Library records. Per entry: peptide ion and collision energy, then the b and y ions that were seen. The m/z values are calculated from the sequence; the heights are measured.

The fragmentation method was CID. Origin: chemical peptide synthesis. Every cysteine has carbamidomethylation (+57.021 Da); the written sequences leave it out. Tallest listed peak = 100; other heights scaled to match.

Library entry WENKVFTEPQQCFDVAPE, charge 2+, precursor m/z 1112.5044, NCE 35
316.129 2.26 "b2",
316.150 2.26 "y3",
415.219 0.45 "y4",
430.172 0.74 "b3",
530.246 0.36 "y5",
558.267 4.66 "b4",
566.277 0.21 "b9^2",
630.306 0.60 "b10^2",
657.336 11.66 "b5",
677.314 0.70 "y6",
694.336 0.21 "b11^2",
774.351 0.53 "b12^2",
804.404 14.47 "b6",
837.345 2.48 "y7",
905.399 19.04 "b14^2",
905.452 19.04 "b7",
954.933 15.30 "b15^2",
954.943 15.30 "y16^2",
965.403 3.34 "y8",
990.451 52.20 "b16^2",
1019.465 1.52 "y17^2",
1034.494 100.00 "b8",
1093.462 0.58 "y9",
1131.547 1.25 "b9",
1190.515 75.63 "y10",
1259.605 5.08 "b10",
1319.557 11.08 "y11",
1387.664 6.95 "b11",
1420.605 8.78 "y12",
1547.695 2.75 "b12",
1567.673 8.80 "y13",
1666.742 1.61 "y14",
1694.763 2.96 "b13",
1794.837 0.91 "y15",
1809.790 3.02 "b14",
1908.859 13.28 "b15",
1908.880 13.28 "y16",
1979.896 20.00 "b16"

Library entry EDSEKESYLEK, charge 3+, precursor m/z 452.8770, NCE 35
147.113 5.77 "y1",
195.123 8.61 "y3^2",
245.077 2.24 "b2",
276.155 44.26 "y2",
276.655 44.26 "y4^2",
320.171 25.39 "y5^2",
384.692 5.02 "y6^2",
389.239 100.00 "y3",
403.164 1.03 "b7^2",
448.740 0.21 "y7^2",
461.151 2.24 "b4",
513.261 12.67 "y8^2",
541.238 1.07 "b9^2",
552.303 66.36 "y4",
556.777 40.58 "y9^2",
589.246 1.83 "b5",
605.759 6.19 "b10^2",
614.291 3.94 "y10^2",
639.335 63.18 "y5",
718.289 0.71 "b6",
768.377 7.37 "y6",
805.321 0.14 "b7",
1081.468 0.22 "b9",
1210.511 0.11 "b10"

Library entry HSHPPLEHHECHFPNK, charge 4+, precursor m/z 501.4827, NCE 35
147.113 8.96 "y1",
153.741 2.17 "b4^3",
181.582 5.07 "b3^2",
186.092 2.63 "b5^3",
214.783 0.73 "y5^3",
225.098 32.62 "b2",
230.109 11.13 "b4^2",
253.142 4.16 "y4^2",
261.156 5.44 "y2",
268.127 2.91 "y6^3",
278.635 3.38 "b5^2",
311.141 6.97 "y7^3",
312.488 5.59 "b8^3",
321.672 6.32 "y5^2",
335.177 2.72 "b6^2",
358.174 41.04 "b9^3",
358.208 41.04 "y3",
362.157 47.34 "b3",
399.698 24.85 "b7^2",
401.188 39.26 "b10^3",
401.687 39.26 "y6^2",
445.528 50.68 "y10^3",
454.532 39.55 "b11^3",
459.210 39.53 "b4",
466.208 44.43 "y7^2",
468.228 33.96 "b8^2",
483.223 100.00 "y11^3",
500.218 1.12 "b12^3",
505.277 6.20 "y4",
515.574 30.86 "y12^3",
534.738 39.14 "y8^2",
536.757 42.70 "b9^2",
549.241 83.98 "b13^3",
556.263 6.27 "b5",
593.611 23.17 "y14^3",
603.267 67.87 "y9^2",
622.622 36.65 "y15^3",
642.336 28.22 "y5",
667.788 39.09 "y10^2",
669.347 9.23 "b6",
681.294 17.77 "b11^2",
724.330 16.21 "y11^2",
749.823 47.44 "b12^2",
772.857 53.66 "y12^2",
798.389 12.56 "b7",
802.366 14.18 "y6",
821.383 23.69 "y13^2",
823.357 11.04 "b13^2",
931.409 7.80 "y7",
933.429 0.64 "y15^2",
935.448 3.93 "b8",
1068.468 0.87 "y8",
1072.507 0.25 "b9",
1205.527 0.21 "y9"

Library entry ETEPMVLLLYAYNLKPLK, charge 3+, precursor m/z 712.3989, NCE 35
231.098 0.05 "b2",
243.176 0.56 "y4^2",
260.197 0.14 "y2",
357.250 1.73 "y3",
360.140 0.54 "b3",
438.271 0.62 "y7^2",
457.193 0.65 "b4",
473.790 0.75 "y8^2",
485.345 0.55 "y4",
555.321 2.64 "y9^2",
588.233 0.27 "b5",
598.429 4.28 "y5",
611.863 4.31 "y10^2",
668.405 9.85 "y11^2",
687.302 1.22 "b6",
724.947 38.45 "y12^2",
774.482 20.13 "y13^2",
800.386 0.57 "b7",
840.002 8.84 "y14^2",
875.535 0.93 "y7",
888.528 100.00 "y15^2",
889.974 3.50 "b15^2",
913.470 0.63 "b8",
938.500 0.54 "b16^2",
953.050 12.04 "y16^2",
995.042 0.66 "b17^2",
1003.573 1.34 "y17^2",
1109.635 0.04 "y9",
1189.617 0.18 "b10",
1222.719 0.07 "y10",
1260.654 0.13 "b11",
1335.803 0.19 "y11"

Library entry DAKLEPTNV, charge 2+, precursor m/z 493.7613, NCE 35
187.071 2.15 "b2",
232.129 6.91 "y2",
279.150 0.11 "b5^2",
315.166 3.38 "b3",
327.676 0.22 "b6^2",
333.177 0.83 "y3",
378.200 1.12 "b7^2",
428.250 6.99 "b4",
430.230 96.68 "y4",
435.222 20.43 "b8^2",
436.248 2.23 "y8^2",
557.293 100.00 "b5",
559.272 6.37 "y5",
654.346 1.09 "b6",
672.356 5.09 "y6",
755.393 12.45 "b7",
800.451 4.37 "y7",
869.436 11.55 "b8",
871.488 3.57 "y8"

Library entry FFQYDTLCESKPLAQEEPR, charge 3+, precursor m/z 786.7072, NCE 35
272.172 13.11 "y2",
295.144 26.95 "b2",
329.661 6.68 "y5^2",
401.214 5.88 "y3",
423.203 31.76 "b3",
470.248 45.04 "y8^2",
530.257 11.36 "y4",
534.296 17.07 "y9^2",
577.812 15.53 "y10^2",
586.266 27.39 "b4",
642.333 18.71 "y11^2",
658.315 21.36 "y5",
701.293 28.76 "b5",
710.316 11.22 "b11^2",
722.348 91.75 "y12^2",
729.353 31.23 "y6",
758.842 48.73 "b12^2",
778.891 78.42 "y13^2",
802.341 7.04 "b6",
815.385 8.64 "b13^2",
842.437 10.81 "y7",
850.903 6.88 "b14^2",
914.932 5.33 "b15^2",
915.425 31.76 "b7",
939.489 100.00 "y8",
979.454 8.18 "b16^2",
1043.975 13.09 "b17^2",
1067.584 3.99 "y9",
1075.455 9.52 "b8",
1092.501 3.27 "b18^2",
1154.616 2.13 "y10",
1204.498 9.81 "b9",
1291.530 12.73 "b10",
1419.625 15.44 "b11",
1443.690 0.97 "y12",
1556.774 0.24 "y13",
1629.762 0.41 "b13",
1700.799 0.64 "b14"

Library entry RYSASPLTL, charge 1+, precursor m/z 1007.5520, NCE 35
320.172 1.94 "b2",
346.234 0.22 "y3",
407.204 2.04 "b3",
443.286 6.92 "y4",
478.241 4.09 "b4",
530.318 6.09 "y5",
565.273 14.38 "b5",
601.356 1.87 "y6",
662.326 0.98 "b6",
688.388 0.43 "y7",
775.410 8.07 "b7",
851.451 3.09 "y8",
876.457 100.00 "b8"

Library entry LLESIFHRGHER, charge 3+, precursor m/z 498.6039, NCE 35
175.119 2.28 "y1",
221.114 0.50 "y3^2",
227.175 12.27 "b2",
304.162 0.29 "y2",
327.675 1.97 "y5^2",
356.218 2.50 "b3",
396.205 2.69 "y6^2",
420.734 1.10 "b7^2",
441.220 1.00 "y3",
443.250 2.92 "b4",
469.739 11.10 "y7^2",
526.281 4.54 "y8^2",
527.296 1.07 "b9^2",
556.334 1.28 "b5",
569.797 28.32 "y9^2",
634.318 100.00 "y10^2",
660.346 4.19 "b11^2",
690.860 23.67 "y11^2",
703.403 0.98 "b6",
791.402 0.15 "y6",
996.562 0.23 "b8",
1138.586 0.03 "y9",
1267.629 0.12 "y10"

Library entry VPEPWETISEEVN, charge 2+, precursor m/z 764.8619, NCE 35
232.129 2.53 "y2",
326.171 4.05 "b3",
361.172 6.16 "y3",
423.224 1.59 "b4",
490.214 2.42 "y4",
577.246 34.95 "y5",
609.303 8.06 "b5",
690.330 14.49 "y6",
738.346 27.38 "b6",
791.378 14.94 "y7",
839.393 8.46 "b7",
920.421 3.59 "y8",
952.477 64.11 "b8",
1039.510 11.00 "b9",
1106.500 0.33 "y9",
1168.552 20.22 "b10",
1203.553 5.07 "y10",
1297.595 100.00 "b11",
1396.663 25.61 "b12"

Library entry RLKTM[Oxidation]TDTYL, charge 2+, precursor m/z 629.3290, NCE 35
270.192 5.89 "b2",
295.165 17.76 "y2",
374.213 1.75 "b6^2",
396.213 18.69 "y3",
398.287 14.45 "b3",
431.726 37.40 "b7^2",
482.250 14.60 "b8^2",
494.736 0.43 "y8^2",
499.335 10.91 "b4",
511.240 7.11 "y4",
551.278 2.31 "y9^2",
563.782 31.74 "b9^2",
612.288 35.06 "y5",
646.370 7.81 "b5",
747.418 10.08 "b6",
759.323 5.96 "y6",
860.371 5.94 "y7",
862.445 100.00 "b7",
963.493 21.08 "b8",
988.466 3.33 "y8",
1101.550 1.16 "y9",
1126.556 1.78 "b9"

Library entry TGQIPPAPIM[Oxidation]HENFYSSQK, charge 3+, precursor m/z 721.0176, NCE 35
225.121 0.73 "y4^2",
275.171 0.25 "y2",
287.135 69.53 "b3",
306.653 0.13 "y5^2",
362.203 0.13 "y3",
400.219 100.00 "b4",
437.209 0.11 "y7^2",
449.235 0.66 "y4",
497.272 4.15 "b5",
501.730 0.62 "y8^2",
570.259 0.83 "y9^2",
580.300 0.47 "b11^2",
594.325 2.11 "b6",
612.299 1.40 "y5",
643.777 1.58 "y10^2",
644.821 0.89 "b12^2",
665.362 6.96 "b7",
701.843 1.51 "b13^2",
748.846 24.28 "y12^2",
759.367 1.01 "y6",
762.414 0.11 "b8",
784.364 2.91 "y13^2",
856.909 0.60 "b15^2",
873.410 6.70 "y7",
1001.988 2.99 "y17^2",
1002.453 2.99 "y8",
1007.970 1.43 "b18^2",
1030.499 0.37 "y18^2",
1139.512 0.31 "y9",
1286.547 0.20 "y10",
1399.631 0.09 "y11"